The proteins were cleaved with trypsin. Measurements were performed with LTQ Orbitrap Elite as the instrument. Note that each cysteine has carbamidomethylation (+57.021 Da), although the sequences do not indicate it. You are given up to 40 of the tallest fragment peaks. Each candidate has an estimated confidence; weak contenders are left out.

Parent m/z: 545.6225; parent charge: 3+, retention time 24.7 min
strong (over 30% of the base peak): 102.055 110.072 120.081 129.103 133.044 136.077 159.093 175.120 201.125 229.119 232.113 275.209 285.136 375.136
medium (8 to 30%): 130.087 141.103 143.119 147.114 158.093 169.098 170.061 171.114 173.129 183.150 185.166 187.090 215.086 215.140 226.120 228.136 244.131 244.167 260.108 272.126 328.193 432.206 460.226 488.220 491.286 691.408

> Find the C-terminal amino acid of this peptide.
K, that is, lysine.

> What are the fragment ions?
102.06 is imm. E; 129.10 is y1-H2O; 130.09 is y1-NH3; 133.04 is a1; 147.11 is y1; 232.11 is a2; 260.11 is b2; 275.21 is y2; 375.14 is b3; 460.23 is a4; 488.22 is b4; 491.29 is y4; 691.41 is y6

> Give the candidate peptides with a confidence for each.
{"CVDIVDIESITDKK": "very high, 99%"}